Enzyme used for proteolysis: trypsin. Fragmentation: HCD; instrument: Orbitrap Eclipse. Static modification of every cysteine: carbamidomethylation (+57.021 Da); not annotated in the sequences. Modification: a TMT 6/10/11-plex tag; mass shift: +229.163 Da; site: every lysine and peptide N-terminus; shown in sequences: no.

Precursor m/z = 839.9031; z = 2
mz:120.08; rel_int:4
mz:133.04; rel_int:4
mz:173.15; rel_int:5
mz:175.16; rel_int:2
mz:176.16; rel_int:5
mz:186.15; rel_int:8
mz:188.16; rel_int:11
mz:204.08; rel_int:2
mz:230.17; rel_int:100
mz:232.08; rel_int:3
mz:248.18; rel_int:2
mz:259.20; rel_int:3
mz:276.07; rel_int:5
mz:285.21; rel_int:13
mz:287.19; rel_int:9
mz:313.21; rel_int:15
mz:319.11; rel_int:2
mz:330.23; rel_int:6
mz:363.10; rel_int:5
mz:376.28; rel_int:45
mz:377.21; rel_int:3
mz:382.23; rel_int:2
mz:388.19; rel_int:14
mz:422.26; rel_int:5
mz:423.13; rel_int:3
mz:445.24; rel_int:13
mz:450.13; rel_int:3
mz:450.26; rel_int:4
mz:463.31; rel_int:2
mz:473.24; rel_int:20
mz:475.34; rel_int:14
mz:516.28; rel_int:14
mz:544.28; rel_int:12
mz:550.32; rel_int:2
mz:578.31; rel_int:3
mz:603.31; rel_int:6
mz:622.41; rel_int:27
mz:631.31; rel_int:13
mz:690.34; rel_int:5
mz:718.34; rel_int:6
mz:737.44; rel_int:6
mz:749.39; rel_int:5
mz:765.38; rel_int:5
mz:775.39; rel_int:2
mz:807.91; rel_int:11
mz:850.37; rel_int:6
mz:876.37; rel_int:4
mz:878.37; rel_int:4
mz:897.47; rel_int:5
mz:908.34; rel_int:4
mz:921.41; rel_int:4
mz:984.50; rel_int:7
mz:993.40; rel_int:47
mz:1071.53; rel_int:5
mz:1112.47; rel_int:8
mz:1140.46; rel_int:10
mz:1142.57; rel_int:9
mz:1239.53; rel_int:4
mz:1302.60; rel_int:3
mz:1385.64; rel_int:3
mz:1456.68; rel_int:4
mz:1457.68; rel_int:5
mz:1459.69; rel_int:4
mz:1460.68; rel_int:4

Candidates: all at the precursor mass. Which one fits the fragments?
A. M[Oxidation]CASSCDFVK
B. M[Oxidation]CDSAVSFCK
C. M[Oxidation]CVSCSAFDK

Candidate A: M[Oxidation]CASSCDFVK. Looking at matched b and y ions, we get 10 for A, 4 for B and 4 for C.

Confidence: confident, 99%
Interpreted peaks: 230.17 -> whole tag, 993.40 -> b7-CH4SO, 376.28 -> y1, 622.41 -> y3, 473.24 -> b2-CH4SO, 475.34 -> y2, 631.31 -> b4-CH4SO, 544.28 -> b3-CH4SO, 807.91 -> p-CH4SO++, 1140.46 -> b8-CH4SO, 1142.57 -> y8, 984.50 -> y6, 718.34 -> b5-CH4SO, 737.44 -> y4, 363.10 -> int SCD, 1071.53 -> y7, 897.47 -> y5, 1239.53 -> b9-CH4SO, 120.08 -> imm. F, 878.37 -> b6-CH4SO, 133.04 -> imm. C(cam), 423.13 -> int CDF, 1302.60 -> y9, 377.21 -> b1, 450.13 -> int SSCD, 319.11 -> int CAS